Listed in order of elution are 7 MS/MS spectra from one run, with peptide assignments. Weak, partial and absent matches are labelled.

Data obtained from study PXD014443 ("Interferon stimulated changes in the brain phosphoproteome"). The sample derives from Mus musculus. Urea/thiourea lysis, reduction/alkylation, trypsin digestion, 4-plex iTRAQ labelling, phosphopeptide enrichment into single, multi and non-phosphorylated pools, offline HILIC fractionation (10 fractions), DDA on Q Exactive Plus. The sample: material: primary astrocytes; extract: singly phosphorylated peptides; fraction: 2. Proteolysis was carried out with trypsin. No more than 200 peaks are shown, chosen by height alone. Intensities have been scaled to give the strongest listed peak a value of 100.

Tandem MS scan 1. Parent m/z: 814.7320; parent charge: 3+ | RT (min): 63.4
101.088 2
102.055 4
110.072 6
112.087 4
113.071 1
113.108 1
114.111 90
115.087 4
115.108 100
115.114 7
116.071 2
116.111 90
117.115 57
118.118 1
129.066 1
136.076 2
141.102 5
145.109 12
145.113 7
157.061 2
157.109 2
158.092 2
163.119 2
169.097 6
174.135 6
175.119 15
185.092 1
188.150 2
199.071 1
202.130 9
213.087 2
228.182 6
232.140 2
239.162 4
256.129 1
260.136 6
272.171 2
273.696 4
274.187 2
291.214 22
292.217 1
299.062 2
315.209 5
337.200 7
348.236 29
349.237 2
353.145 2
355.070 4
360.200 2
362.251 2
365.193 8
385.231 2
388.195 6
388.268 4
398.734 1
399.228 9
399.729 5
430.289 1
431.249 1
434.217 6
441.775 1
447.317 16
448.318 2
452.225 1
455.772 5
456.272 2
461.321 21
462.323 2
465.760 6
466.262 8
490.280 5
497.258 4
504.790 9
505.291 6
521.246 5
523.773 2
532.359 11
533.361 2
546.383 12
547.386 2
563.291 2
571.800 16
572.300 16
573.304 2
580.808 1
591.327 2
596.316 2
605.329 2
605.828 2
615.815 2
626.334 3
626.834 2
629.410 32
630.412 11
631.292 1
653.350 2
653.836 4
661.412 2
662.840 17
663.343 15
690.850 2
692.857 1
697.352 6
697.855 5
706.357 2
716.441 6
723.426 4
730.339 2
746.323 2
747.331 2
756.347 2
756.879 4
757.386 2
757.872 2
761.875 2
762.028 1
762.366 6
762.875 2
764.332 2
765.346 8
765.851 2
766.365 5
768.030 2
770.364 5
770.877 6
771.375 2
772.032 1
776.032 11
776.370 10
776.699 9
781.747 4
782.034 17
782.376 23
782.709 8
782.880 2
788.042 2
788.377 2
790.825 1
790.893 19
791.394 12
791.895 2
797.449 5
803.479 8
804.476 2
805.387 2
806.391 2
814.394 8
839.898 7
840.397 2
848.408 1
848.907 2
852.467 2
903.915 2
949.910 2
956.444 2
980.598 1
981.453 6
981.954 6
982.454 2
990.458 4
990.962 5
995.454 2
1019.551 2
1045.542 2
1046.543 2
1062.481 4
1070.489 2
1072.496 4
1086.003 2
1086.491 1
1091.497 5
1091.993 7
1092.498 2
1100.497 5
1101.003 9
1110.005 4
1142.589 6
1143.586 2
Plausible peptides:
#1 [iTRAQ4plex]-DQHK[iTRAQ4plex]LS[Phospho]TEDSESSPALGK[iTRAQ4plex] at M+1 (95%)
#2 [iTRAQ4plex]-DQHK[iTRAQ4plex]LST[Phospho]EDSESSPALGK[iTRAQ4plex] at M+1 (5%)
The doubt is over which residue is modified.
Modified residues: an iTRAQ 4-plex tag on the N-terminus, an iTRAQ 4-plex tag on K4, phosphorylation on S6 and an iTRAQ 4-plex tag on K18 | Calculated monoisotopic mass: 2440.1848 Da | From protein: Synphilin-1 (Sncaip, Q99ME3)
Assigned peaks for the first candidate: 291.214 [y1], 348.236 [y2], 461.321 [y3], 532.359 [y4], 629.410 [y5], 315.209 [y5²⁺], 716.441 [y6], 803.479 [y7], 1019.551 [y9], 260.136 [b1], 388.195 [b2], 797.449 [b4], 399.228 [b4²⁺], 455.772 [b5²⁺], 274.187 [y1-NH3], 490.280 [b6-H3PO4²⁺], 605.329 [b8-H3PO4²⁺], 662.840 [b9-H3PO4²⁺], 706.357 [b10-H3PO4²⁺], 770.877 [b11-H3PO4²⁺], 232.140 [a1], 360.200 [a2], 497.258 [a3], 781.747 [precursor-H3PO4³⁺], 256.129 [int. SPA], 102.055 [Imm-E], 110.072 [Imm-H], 145.109 [whole tag], 114.111 [tag reporter], 115.108 [tag reporter], 115.114 [tag reporter], 116.111 [tag reporter], 117.115 [tag reporter], 118.118 [tag reporter+i], 292.217 [y1+i], 349.237 [y2+i], 399.729 [b4²⁺+i], 456.272 [b5²⁺+i], 462.323 [y3+i], 533.361 [y4+i], 605.828 [b8-H3PO4²⁺+i], 630.412 [y5+i], 663.343 [b9-H3PO4²⁺+i], 771.375 [b11-H3PO4²⁺+i], 804.476 [y7+i]

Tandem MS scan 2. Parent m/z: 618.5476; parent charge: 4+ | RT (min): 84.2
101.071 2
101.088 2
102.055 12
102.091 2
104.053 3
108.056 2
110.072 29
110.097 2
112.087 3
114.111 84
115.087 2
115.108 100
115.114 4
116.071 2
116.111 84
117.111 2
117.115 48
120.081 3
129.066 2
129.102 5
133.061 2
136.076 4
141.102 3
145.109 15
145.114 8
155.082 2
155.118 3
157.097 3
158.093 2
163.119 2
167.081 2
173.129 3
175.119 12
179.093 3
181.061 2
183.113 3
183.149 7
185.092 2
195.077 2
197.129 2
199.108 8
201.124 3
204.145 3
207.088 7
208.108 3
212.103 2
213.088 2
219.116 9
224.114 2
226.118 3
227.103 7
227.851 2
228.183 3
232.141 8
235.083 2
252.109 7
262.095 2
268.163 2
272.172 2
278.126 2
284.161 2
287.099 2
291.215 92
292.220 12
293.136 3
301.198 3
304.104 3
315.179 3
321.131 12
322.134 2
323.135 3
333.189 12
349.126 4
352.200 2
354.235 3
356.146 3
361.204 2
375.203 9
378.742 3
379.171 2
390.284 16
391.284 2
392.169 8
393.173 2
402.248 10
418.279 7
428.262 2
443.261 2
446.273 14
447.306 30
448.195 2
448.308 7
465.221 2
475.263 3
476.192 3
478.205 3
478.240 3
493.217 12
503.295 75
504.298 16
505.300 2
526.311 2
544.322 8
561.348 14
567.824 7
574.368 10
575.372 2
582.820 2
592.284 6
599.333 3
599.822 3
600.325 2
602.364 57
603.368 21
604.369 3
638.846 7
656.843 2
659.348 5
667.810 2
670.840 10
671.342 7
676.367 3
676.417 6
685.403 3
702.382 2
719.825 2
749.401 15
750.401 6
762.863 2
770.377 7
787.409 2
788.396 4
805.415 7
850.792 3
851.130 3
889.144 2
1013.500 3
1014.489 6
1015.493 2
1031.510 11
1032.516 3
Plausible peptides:
#1 [iTRAQ4plex]-STIGVM[Oxidation]VTAS[Phospho]HNPEEDNGVK[iTRAQ4plex] at M+2 (85%)
#2 [iTRAQ4plex]-STIGVM[Oxidation]VT[Phospho]ASHNPEEDNGVK[iTRAQ4plex] at M+2 (10%)
The doubt is over which residue is modified.
Modified residues: an iTRAQ 4-plex tag on the N-terminus, oxidation on M6, phosphorylation on S10 and an iTRAQ 4-plex tag on K20 | Calculated monoisotopic mass: 2468.1498 Da | From protein: Phosphoacetylglucosamine mutase (Pgm3, Q9CYR6)
Assigned peaks for the first candidate: 291.215 [y1], 390.284 [y2], 447.306 [y3], 561.348 [y4], 676.367 [y5], 805.415 [y6], 1031.510 [y8], 232.141 [b1], 333.189 [b2], 446.273 [b3], 503.295 [b4], 602.364 [b5], 749.401 [b6], 719.825 [b12²⁺], 544.322 [y4-NH3], 659.348 [y5-NH3], 787.409 [y6-H2O], 788.396 [y6-NH3], 1013.500 [y8-H2O], 1014.489 [y8-NH3], 315.179 [b2-H2O], 428.262 [b3-H2O], 685.403 [b6-CH4SO], 670.840 [b12-H3PO4²⁺], 204.145 [a1], 418.279 [a3], 574.368 [a5], 129.102 [int. GV-CO], 157.097 [int. GV], 173.129 [int. VT-CO], 183.113 [int. VT-H2O], 199.108 [int. PE-CO], 201.124 [int. VT], 212.103 [int. NP], 224.114 [int. HN-CO], 227.103 [int. PE], 252.109 [int. HN], 287.099 [int. DNG], 356.146 [int. PEE], 478.205 [int. HNPE], 102.055 [Imm-E], 104.053 [Imm-M], 110.072 [Imm-H], 145.109 [whole tag], 114.111 [tag reporter], 115.108 [tag reporter], 115.114 [tag reporter], 116.111 [tag reporter], 117.111 [tag reporter], 117.115 [tag reporter], 292.220 [y1+i], 391.284 [y2+i], 448.308 [y3+i], 504.298 [b4+i], 505.300 [b4+2i], 575.372 [a5+i], 603.368 [b5+i], 604.369 [b5+2i], 671.342 [b12-H3PO4²⁺+i], 750.401 [b6+i], 1015.493 [y8-NH3+i], 1032.516 [y8+i]

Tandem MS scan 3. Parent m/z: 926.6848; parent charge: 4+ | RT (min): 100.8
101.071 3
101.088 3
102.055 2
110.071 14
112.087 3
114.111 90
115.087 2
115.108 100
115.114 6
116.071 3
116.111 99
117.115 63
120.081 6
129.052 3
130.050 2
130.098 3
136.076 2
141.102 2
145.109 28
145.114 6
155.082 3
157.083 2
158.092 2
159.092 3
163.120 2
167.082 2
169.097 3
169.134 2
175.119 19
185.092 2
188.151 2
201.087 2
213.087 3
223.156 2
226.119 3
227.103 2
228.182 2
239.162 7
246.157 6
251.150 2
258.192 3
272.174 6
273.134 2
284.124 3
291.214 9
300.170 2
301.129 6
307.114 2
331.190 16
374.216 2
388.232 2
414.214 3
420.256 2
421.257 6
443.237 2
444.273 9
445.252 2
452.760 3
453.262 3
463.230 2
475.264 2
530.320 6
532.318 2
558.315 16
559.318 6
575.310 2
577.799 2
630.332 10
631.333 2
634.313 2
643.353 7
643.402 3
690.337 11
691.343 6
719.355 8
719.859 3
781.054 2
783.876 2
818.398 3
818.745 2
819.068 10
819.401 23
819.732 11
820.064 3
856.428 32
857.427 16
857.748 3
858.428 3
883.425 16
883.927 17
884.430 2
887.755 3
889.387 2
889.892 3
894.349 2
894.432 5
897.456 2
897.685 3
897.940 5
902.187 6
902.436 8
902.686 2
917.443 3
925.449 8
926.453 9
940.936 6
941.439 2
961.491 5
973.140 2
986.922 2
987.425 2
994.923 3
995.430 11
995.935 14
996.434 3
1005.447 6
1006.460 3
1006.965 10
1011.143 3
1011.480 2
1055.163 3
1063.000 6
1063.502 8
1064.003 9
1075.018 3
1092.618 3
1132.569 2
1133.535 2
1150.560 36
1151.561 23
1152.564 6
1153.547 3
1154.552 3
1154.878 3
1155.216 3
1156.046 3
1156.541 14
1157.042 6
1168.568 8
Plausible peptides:
#1 [iTRAQ4plex]-WLMDGAAEGPERPEEPASK[iTRAQ4plex]DPQS[Phospho]PEGQAQAR at M+1 (65%)
#2 [iTRAQ4plex]-WLMDGAAEGPERPEEPAS[Phospho]K[iTRAQ4plex]DPQSPEGQAQAR at M+1 (25%)
The doubt is over which residue is modified.
From protein: Paralemmin-3 (Palm3, A2TJV2)
Assigned peaks for the first candidate: 175.119 [y1], 246.157 [y2], 374.216 [y3], 445.252 [y4], 630.332 [y6], 856.428 [y8], 331.190 [b1], 444.273 [b2], 575.310 [b3], 690.337 [b4], 818.398 [b6], 819.068 [b20³⁺], 158.092 [y1-NH3], 463.230 [y9-H3PO4²⁺], 1150.560 [y11-H3PO4], 961.491 [y17-H3PO4²⁺], 1154.552 [b10-H2O], 284.124 [int. EGP], 475.264 [int. SK[iTRAQ4plex]D], 643.353 [int. PASK[iTRAQ4plex]D], 101.071 [Imm-Q], 102.055 [Imm-E], 112.087 [Imm-R-NH3], 159.092 [Imm-W], 145.109 [whole tag], 114.111 [tag reporter], 115.108 [tag reporter], 115.114 [tag reporter], 116.111 [tag reporter], 117.115 [tag reporter], 631.333 [y6+i], 691.343 [b4+i], 819.401 [b20³⁺+i], 819.732 [b20³⁺+2i], 820.064 [b20³⁺+3i], 857.427 [y8+i], 858.428 [y8+2i], 1151.561 [y11-H3PO4+i], 1152.564 [y11-H3PO4+2i]

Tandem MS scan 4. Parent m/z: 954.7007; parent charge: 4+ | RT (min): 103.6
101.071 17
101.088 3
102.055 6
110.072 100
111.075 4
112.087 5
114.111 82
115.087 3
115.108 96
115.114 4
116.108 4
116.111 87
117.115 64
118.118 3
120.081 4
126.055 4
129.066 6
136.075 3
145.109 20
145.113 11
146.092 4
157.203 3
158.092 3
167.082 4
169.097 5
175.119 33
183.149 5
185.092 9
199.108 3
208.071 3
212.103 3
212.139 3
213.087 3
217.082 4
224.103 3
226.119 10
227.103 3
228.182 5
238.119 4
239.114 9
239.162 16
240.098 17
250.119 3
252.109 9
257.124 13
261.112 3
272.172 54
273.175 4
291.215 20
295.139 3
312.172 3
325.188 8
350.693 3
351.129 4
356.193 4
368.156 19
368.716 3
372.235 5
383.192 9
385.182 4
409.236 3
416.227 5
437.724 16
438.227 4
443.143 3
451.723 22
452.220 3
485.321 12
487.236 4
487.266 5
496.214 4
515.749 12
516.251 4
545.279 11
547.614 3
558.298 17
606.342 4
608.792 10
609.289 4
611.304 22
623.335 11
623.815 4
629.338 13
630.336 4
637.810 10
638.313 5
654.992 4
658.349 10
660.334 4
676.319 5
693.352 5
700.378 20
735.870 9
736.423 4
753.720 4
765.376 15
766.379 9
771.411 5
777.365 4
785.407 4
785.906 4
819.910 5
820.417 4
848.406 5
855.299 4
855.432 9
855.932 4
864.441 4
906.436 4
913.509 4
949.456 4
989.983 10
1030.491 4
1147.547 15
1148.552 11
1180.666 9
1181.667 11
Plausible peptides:
#1 [iTRAQ4plex]-QHSNPGHAGPFPVVSAHNPINPTS[Phospho]PTTATMANANR at M+1 (90%)
Modified residues: an iTRAQ 4-plex tag on the N-terminus and phosphorylation on S24 | Calculated monoisotopic mass: 3813.7917 Da | From protein: E3 ubiquitin-protein ligase TRIM33 (Trim33, Q99PP7)
Assigned peaks: 175.119 [y1], 545.279 [y5], 676.319 [y6], 777.365 [y7], 848.406 [y8], 949.456 [y9], 1147.547 [y11], 611.304 [b4], 765.376 [b6], 383.192 [b6²⁺], 451.723 [b7²⁺], 487.236 [b8²⁺], 1030.491 [b9], 515.749 [b9²⁺], 637.810 [b11²⁺], 735.870 [b13²⁺], 785.407 [b14²⁺], 864.441 [b16²⁺], 989.983 [b18²⁺], 660.334 [b18³⁺], 158.092 [y1-NH3], 608.792 [y12-H3PO4²⁺], 819.910 [b15-H2O²⁺], 855.432 [b16-H2O²⁺], 226.119 [int. AGP], 257.124 [int. ANA], 325.188 [int. NPI], 101.071 [Imm-Q], 110.072 [Imm-H], 112.087 [Imm-R-NH3], 120.081 [Imm-F], 145.109 [whole tag], 114.111 [tag reporter], 115.108 [tag reporter], 115.114 [tag reporter], 116.108 [tag reporter], 116.111 [tag reporter], 117.115 [tag reporter], 111.075 [Imm-H+i], 118.118 [tag reporter+i], 452.220 [b7²⁺+i], 516.251 [b9²⁺+i], 609.289 [y12-H3PO4²⁺+i], 638.313 [b11²⁺+i], 766.379 [b6+i], 785.906 [b14²⁺+i], 820.417 [b15-H2O²⁺+i], 855.932 [b16-H2O²⁺+i], 1148.552 [y11+i]

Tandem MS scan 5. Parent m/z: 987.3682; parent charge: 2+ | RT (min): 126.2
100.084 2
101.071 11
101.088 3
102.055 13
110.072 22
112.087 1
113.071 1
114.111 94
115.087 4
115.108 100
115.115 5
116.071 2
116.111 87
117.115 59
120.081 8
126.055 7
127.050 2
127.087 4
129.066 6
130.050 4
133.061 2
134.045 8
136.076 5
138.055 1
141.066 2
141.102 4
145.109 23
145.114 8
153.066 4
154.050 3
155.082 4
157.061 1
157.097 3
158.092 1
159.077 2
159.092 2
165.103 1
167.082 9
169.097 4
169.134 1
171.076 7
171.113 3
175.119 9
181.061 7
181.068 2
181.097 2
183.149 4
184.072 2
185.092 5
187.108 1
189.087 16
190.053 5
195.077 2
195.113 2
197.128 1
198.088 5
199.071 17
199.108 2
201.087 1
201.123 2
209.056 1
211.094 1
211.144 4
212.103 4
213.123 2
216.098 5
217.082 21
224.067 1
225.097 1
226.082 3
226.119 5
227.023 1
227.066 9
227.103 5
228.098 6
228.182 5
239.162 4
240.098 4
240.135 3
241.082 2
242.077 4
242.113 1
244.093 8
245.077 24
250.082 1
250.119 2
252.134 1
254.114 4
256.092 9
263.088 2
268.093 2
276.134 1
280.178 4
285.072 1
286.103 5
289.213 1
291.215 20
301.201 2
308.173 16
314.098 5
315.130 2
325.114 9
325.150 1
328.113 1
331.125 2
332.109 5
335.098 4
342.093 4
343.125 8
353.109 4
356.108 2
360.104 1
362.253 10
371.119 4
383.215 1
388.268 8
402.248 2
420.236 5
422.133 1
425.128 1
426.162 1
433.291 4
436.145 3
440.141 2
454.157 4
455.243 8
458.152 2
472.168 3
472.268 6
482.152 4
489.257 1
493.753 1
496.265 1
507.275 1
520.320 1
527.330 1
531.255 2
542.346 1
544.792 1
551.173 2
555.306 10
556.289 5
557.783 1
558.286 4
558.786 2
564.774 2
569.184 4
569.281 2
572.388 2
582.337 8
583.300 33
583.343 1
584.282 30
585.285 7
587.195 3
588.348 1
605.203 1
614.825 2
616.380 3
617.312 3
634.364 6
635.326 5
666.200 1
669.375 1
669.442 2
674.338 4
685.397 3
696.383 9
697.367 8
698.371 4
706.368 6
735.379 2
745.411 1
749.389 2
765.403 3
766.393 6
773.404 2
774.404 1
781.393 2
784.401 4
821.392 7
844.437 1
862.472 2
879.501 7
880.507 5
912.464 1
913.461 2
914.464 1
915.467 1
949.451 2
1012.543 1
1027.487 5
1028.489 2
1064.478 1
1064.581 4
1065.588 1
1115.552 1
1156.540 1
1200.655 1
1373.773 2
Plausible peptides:
#1 [iTRAQ4plex]-YFQISQDEDGSES[Phospho]ED at M+1 (15%)
#2 [iTRAQ4plex]-YFQISQDEDGS[Phospho]ESED at M+1 (10%)
#3 [iTRAQ4plex]-YFQIS[Phospho]Q[Deamidated]DEDGSESED (10%)
#4 [iTRAQ4plex]-YFQ[Deamidated]IS[Phospho]QDEDGSESED (10%)
#5 anything else (55%)
Assigned peaks for the first candidate: 134.045 [y1], 263.088 [y2], 308.173 [b1], 455.243 [b2], 583.300 [b3], 696.383 [b4], 245.077 [y2-H2O], 332.109 [y3-H3PO4], 605.203 [y6-H3PO4], 765.403 [b5-H2O], 766.393 [b5-NH3], 280.178 [a1], 555.306 [a3], 331.125 [int. SQD], 342.093 [int. DED-H2O], 360.104 [int. DED], 101.071 [Imm-Q], 102.055 [Imm-E], 120.081 [Imm-F], 136.076 [Imm-Y], 145.109 [whole tag], 114.111 [tag reporter], 115.108 [tag reporter], 115.115 [tag reporter], 116.111 [tag reporter], 117.115 [tag reporter]

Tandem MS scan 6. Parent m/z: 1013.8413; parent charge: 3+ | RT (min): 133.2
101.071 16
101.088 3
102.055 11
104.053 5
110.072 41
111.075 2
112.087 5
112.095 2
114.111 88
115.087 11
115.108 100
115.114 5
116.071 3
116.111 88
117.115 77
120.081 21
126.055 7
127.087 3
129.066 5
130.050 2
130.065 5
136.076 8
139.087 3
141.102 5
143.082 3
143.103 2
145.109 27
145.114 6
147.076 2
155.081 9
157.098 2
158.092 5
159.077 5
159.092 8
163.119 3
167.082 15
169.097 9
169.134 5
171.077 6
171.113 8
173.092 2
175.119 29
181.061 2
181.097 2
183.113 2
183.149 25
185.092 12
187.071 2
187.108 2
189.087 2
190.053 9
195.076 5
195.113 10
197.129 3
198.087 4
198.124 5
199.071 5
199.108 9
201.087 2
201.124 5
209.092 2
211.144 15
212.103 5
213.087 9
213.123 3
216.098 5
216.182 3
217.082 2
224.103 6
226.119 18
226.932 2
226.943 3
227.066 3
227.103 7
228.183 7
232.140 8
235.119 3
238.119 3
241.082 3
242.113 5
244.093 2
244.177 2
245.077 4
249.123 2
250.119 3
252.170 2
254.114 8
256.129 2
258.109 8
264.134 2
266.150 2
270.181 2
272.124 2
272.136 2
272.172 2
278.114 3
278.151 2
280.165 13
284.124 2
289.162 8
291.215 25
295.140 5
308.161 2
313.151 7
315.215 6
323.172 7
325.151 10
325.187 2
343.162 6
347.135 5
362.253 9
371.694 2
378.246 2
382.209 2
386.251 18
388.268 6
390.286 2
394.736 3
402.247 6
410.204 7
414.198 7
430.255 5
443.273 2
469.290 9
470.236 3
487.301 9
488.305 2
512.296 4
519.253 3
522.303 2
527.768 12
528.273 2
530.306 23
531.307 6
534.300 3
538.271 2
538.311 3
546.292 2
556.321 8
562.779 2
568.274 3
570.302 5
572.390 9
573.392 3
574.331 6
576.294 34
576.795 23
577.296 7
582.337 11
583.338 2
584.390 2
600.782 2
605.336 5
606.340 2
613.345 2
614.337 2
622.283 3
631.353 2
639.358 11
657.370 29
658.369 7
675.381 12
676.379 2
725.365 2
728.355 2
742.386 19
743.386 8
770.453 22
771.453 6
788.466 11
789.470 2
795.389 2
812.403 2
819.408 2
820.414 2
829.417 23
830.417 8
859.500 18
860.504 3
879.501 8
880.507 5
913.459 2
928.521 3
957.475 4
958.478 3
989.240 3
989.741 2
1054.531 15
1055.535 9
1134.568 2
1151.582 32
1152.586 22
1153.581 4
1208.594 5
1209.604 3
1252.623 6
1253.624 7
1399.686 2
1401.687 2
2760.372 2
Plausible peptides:
#1 [iTRAQ4plex]-VAATSTLAS[Phospho]TSQSPLFTPPQSPDQINR at M+1 (35%)
#2 [iTRAQ4plex]-VAATSTLAST[Phospho]SQSPLFTPPQSPDQINR at M+1 (20%)
#3 [iTRAQ4plex]-VAATSTLASTSQS[Phospho]PLFTPPQSPDQINR at M+1 (20%)
#4 [iTRAQ4plex]-VAATSTLASTS[Phospho]QSPLFTPPQSPDQINR at M+1 (15%)
The doubt is over which residue is modified.
From protein: Rho GTPase-activating protein 21 (Arhgap21, Q6DFV3)
Assigned peaks for the first candidate: 175.119 [y1], 289.162 [y2], 402.247 [y3], 530.306 [y4], 323.172 [y5²⁺], 742.386 [y6], 371.694 [y6²⁺], 829.417 [y7], 957.475 [y8], 1054.531 [y9], 527.768 [y9²⁺], 1151.582 [y10], 576.294 [y10²⁺], 1252.623 [y11], 1399.686 [y12], 244.177 [b1], 315.215 [b2], 386.251 [b3], 487.301 [b4], 574.331 [b5], 675.381 [b6], 788.466 [b7], 859.500 [b8], 158.092 [y1-NH3], 272.136 [y2-NH3], 512.296 [y4-H2O], 725.365 [y6-NH3], 470.236 [y8-H2O²⁺], 519.253 [y9-NH3²⁺], 469.290 [b4-H2O], 556.321 [b5-H2O], 657.370 [b6-H2O], 770.453 [b7-H2O], 928.521 [b9-H3PO4], 216.182 [a1], 295.140 [int. QSP-H2O], 313.151 [int. QSP], 410.204 [int. PPQS], 568.274 [int. PDQIN], 622.283 [int. PPQSPD], 101.071 [Imm-Q], 112.087 [Imm-R-NH3], 120.081 [Imm-F], 145.109 [whole tag], 114.111 [tag reporter], 115.108 [tag reporter], 115.114 [tag reporter], 116.111 [tag reporter], 117.115 [tag reporter], 488.305 [b4+i], 528.273 [y9²⁺+i], 531.307 [y4+i], 576.795 [y10²⁺+i], 577.296 [y10²⁺+2i], 658.369 [b6-H2O+i], 676.379 [b6+i], 743.386 [y6+i], 771.453 [b7-H2O+i], 789.470 [b7+i], 830.417 [y7+i], 860.504 [b8+i], 958.478 [y8+i], 1055.535 [y9+i], 1152.586 [y10+i], 1153.581 [y10+2i], 1253.624 [y11+i]

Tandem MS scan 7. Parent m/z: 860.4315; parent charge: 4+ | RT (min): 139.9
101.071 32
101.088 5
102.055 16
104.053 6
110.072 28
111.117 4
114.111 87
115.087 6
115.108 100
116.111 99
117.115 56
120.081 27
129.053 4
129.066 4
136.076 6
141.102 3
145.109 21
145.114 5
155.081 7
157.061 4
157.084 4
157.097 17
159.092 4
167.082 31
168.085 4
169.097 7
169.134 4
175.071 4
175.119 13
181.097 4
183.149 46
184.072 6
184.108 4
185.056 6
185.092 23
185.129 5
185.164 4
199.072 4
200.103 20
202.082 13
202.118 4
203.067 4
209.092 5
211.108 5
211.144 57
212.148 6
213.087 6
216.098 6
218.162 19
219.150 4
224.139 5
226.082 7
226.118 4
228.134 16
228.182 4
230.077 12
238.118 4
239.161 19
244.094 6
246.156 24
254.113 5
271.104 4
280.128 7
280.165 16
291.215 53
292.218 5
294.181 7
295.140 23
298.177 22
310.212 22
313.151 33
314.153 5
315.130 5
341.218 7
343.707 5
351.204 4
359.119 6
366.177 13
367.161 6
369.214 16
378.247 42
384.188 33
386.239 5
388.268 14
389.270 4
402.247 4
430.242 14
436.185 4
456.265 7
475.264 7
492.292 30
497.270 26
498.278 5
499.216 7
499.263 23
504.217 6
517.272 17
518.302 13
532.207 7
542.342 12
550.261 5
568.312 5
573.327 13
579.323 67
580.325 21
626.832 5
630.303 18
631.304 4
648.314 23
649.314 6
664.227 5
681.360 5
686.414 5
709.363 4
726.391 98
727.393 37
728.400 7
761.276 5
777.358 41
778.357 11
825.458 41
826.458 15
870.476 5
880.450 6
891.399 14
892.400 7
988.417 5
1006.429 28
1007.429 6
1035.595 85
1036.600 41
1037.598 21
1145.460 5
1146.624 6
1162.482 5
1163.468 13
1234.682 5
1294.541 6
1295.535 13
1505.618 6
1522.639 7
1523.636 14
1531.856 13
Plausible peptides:
#1 [iTRAQ4plex]-TPSSMENDSSNLDPSQAPSLAQPLVFSNSK[iTRAQ4plex] at M+2 (90%)
#2 [iTRAQ4plex]-TPSSMENDSSN[Deamidated]LDPSQAPSLAQPLVFSNSK[iTRAQ4plex] at M+1 (5%)
Deamidation and a 13C precursor both add about 1 Da.
Modified residues: an iTRAQ 4-plex tag on the N-terminus and an iTRAQ 4-plex tag on K30 | Calculated monoisotopic mass: 3435.6708 Da
Assigned peaks for the first candidate: 291.215 [y1], 378.247 [y2], 492.292 [y3], 579.323 [y4], 726.391 [y5], 825.458 [y6], 1035.595 [y8], 518.302 [y8²⁺], 1234.682 [y10], 1531.856 [y13], 246.156 [b1], 430.242 [b3], 517.272 [b4], 648.314 [b5], 777.358 [b6], 891.399 [b7], 1006.429 [b8], 1294.541 [b11], 1522.639 [b13], 475.264 [y3-NH3], 709.363 [y5-NH3], 1146.624 [y9-NH3], 573.327 [y9-H2O²⁺], 499.263 [b4-H2O], 630.303 [b5-H2O], 988.417 [b8-H2O], 1162.482 [b10-H2O], 1163.468 [b10-NH3], 1505.618 [b13-NH3], 218.162 [a1], 402.247 [a3], 141.102 [int. AP-CO], 157.061 [int. SS-H2O], 157.097 [int. PS-CO], 167.082 [int. PS-H2O], 169.097 [int. AP], 175.071 [int. SS], 183.149 [int. PL-CO], 184.072 [int. SN-H2O], 185.056 [int. DS-H2O], 185.092 [int. PS], 185.129 [int. LA], 200.103 [int. QA], 202.082 [int. SN], 203.067 [int. DS], 211.144 [int. PL], 213.087 [int. DP], 216.098 [int. SQ], 226.082 [int. EN-H2O], 226.118 [int. QP], 228.134 [int. NL], 230.077 [int. ND], 244.094 [int. EN], 280.165 [int. PSL-H2O], 295.140 [int. PSQ-H2O], 298.177 [int. PSL], 310.212 [int. PLV], 313.151 [int. PSQ], 359.119 [int. END], 369.214 [int. APSL], 384.188 [int. PSQA], 436.185 [int. FSNS], 497.270 [int. PSLAQ], 532.207 [int. PSSME], 101.071 [Imm-Q], 102.055 [Imm-E], 104.053 [Imm-M], 120.081 [Imm-F], 145.109 [whole tag], 114.111 [tag reporter], 115.108 [tag reporter], 116.111 [tag reporter], 117.115 [tag reporter], 168.085 [int. PS-H2O+i], 212.148 [int. PL+i], 292.218 [y1+i], 314.153 [int. PSQ+i], 498.278 [int. PSLAQ+i], 580.325 [y4+i], 631.304 [b5-H2O+i], 649.314 [b5+i], 727.393 [y5+i], 728.400 [y5+2i], 778.357 [b6+i], 826.458 [y6+i], 892.400 [b7+i], 1007.429 [b8+i], 1036.600 [y8+i], 1037.598 [y8+2i], 1295.535 [b11+i], 1523.636 [b13+i]